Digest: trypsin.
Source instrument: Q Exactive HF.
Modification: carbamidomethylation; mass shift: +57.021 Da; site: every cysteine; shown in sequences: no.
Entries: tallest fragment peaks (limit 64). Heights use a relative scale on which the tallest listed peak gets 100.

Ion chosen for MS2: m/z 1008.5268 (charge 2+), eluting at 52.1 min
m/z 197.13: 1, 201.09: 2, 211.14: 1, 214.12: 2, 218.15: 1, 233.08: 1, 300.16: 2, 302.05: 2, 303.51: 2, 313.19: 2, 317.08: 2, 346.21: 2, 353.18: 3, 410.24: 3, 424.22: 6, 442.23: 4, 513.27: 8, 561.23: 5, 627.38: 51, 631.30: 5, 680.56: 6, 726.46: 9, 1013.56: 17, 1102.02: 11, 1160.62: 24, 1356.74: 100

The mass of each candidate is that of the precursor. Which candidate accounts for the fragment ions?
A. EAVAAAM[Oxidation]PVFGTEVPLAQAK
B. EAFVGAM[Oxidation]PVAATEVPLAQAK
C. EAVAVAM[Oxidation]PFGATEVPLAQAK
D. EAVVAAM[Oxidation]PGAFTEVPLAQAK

A.

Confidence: 99%
Matched peaks: 197.13: internal PV, 201.09: b2+, 211.14: internal PL, 214.12: internal AAA, 218.15: y2+, 300.16: b3+, 313.19: internal LAQ, 346.21: y3+, 353.18: b4-H2O+, 410.24: internal PLAQ, 424.22: b5-H2O+, 442.23: b5+, 513.27: b6+, 627.38: y6+, 726.46: y7+, 1013.56: y10+, 1160.62: y11+, 1356.74: y13+